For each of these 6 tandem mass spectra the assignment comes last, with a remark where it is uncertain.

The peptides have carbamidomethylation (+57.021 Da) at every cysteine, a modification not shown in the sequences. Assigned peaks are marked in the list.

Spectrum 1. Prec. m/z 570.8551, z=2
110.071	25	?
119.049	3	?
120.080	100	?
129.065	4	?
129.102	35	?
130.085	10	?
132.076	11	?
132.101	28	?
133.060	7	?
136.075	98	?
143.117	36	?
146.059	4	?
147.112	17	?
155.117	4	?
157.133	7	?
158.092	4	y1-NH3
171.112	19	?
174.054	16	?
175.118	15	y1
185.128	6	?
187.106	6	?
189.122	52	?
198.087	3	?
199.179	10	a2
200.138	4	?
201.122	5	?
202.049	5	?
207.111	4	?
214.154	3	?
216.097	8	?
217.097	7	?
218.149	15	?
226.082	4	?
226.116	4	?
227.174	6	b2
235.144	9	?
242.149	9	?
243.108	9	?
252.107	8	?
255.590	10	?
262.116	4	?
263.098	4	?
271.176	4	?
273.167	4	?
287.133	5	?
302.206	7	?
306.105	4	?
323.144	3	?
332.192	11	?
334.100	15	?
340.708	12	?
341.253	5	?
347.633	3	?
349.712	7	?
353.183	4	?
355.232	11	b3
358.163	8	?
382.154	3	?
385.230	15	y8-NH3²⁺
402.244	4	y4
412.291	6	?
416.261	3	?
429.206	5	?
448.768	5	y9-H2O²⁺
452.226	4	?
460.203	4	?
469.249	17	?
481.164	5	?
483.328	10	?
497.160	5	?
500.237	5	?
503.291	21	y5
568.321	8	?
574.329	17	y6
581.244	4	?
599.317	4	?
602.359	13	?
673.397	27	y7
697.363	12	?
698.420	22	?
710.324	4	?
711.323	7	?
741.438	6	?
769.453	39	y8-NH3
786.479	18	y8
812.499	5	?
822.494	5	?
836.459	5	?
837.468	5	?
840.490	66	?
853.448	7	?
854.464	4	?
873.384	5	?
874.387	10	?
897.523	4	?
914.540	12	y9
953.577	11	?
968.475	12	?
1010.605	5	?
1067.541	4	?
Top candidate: ILQLVATGAVR 90%
Mods: none | Residues the ladder does not order: G8-V10

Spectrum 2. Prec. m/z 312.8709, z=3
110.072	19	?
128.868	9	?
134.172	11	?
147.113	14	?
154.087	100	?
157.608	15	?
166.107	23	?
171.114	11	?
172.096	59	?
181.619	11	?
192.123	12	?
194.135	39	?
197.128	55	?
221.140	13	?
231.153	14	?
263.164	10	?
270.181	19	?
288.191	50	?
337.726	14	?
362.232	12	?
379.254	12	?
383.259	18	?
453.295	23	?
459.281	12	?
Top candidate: none found

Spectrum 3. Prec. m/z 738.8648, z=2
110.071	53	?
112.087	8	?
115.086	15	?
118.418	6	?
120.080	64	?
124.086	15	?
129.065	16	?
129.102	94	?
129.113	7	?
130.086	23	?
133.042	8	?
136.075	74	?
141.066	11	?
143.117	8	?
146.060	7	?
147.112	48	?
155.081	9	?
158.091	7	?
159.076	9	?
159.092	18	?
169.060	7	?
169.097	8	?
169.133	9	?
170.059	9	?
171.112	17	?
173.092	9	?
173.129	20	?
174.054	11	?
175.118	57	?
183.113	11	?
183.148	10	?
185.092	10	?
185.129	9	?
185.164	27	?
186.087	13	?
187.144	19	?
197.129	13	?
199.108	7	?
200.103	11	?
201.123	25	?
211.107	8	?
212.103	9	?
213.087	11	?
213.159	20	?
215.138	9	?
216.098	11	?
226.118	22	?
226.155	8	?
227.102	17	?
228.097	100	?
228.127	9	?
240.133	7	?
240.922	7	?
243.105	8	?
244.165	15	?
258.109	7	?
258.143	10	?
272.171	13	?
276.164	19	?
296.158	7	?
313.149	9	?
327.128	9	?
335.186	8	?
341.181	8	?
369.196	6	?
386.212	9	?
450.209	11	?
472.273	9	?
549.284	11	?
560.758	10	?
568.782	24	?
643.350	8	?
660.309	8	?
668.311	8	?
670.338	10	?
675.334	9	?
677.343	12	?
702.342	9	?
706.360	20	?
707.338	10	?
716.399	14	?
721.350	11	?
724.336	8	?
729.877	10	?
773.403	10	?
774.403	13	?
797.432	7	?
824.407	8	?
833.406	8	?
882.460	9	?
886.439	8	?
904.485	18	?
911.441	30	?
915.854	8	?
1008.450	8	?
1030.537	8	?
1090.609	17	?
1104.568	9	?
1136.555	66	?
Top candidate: not identified

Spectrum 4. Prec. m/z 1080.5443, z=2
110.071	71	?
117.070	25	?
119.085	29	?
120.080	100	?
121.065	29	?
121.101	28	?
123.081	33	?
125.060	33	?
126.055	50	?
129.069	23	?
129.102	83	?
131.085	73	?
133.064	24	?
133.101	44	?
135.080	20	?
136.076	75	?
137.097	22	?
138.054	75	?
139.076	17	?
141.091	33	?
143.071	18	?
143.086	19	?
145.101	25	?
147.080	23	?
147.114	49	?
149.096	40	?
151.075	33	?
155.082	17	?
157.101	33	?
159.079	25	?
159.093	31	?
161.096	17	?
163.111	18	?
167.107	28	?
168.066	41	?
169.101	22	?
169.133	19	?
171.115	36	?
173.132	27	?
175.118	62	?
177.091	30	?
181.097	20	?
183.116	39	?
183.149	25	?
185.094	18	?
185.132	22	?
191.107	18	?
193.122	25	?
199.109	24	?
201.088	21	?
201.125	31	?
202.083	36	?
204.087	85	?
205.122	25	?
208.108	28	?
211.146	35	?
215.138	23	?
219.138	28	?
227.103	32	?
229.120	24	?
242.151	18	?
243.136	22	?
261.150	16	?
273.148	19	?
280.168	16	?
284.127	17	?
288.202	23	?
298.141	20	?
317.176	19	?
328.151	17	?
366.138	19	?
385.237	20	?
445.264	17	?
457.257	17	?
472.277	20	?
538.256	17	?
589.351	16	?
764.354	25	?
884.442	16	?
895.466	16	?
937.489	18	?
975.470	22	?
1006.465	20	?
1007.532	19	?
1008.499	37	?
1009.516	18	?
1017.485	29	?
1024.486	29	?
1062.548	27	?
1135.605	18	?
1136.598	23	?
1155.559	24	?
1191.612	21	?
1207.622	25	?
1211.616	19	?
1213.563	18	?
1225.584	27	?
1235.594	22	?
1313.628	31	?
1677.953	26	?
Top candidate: no confident match

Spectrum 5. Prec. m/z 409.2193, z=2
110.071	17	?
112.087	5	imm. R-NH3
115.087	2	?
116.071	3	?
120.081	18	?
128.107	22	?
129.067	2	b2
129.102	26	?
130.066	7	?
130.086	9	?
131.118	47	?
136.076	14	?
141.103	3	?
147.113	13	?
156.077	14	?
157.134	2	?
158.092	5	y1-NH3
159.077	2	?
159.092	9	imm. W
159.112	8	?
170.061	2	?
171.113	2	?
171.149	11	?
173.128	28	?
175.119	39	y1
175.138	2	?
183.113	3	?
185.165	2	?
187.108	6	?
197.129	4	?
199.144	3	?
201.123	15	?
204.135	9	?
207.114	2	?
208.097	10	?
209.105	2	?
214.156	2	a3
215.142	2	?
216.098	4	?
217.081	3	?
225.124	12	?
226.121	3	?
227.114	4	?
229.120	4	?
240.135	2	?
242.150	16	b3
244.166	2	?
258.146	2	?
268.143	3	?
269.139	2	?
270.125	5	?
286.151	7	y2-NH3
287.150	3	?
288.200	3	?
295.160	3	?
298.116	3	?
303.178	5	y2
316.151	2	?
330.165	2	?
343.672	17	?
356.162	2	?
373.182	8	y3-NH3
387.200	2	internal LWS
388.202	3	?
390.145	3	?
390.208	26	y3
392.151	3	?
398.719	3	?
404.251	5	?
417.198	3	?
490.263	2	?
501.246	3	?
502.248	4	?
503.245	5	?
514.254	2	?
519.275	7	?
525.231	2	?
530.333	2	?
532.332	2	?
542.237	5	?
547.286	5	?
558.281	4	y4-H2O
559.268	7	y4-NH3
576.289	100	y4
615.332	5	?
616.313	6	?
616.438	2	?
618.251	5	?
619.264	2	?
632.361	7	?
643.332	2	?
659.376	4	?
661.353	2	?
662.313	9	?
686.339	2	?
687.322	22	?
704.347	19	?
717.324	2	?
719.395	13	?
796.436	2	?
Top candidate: AGLWSQR 60%

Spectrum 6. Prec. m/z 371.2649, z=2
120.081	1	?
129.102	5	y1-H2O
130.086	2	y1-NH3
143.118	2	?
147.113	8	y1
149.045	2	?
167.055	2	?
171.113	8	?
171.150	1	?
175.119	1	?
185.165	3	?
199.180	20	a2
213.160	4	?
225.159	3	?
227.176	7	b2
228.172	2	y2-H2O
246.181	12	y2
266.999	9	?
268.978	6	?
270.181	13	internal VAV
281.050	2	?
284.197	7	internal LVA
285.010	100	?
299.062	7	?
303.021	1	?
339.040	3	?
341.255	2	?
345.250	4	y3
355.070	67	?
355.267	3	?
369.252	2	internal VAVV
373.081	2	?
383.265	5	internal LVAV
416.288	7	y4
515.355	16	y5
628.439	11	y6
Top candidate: ILVAVVK 95%
Mods: none | Residues the ladder does not order: none

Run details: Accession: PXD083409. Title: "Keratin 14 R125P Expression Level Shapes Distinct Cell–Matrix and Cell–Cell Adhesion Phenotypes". The specimen is from Homo sapiens. Cells grown 72 h, crosslinked with DTBP, lysed in RIPA, cell bodies washed off, adhesion complexes scraped, acetone-precipitated, in-gel trypsin digested; nanoLC-MS/MS (UltiMate 3000, Q Exactive HF, 60 min gradient), Mascot/Scaffold spectral counting. The sample: material: integrin adhesion complexes from keratinocytes; time: 72 h culture; extract: DTBP-crosslinked integrin adhesion complex isolation, in-gel trypsin digestion. Peptides were produced with trypsin as the protease. Instrument used: Q Exactive HF.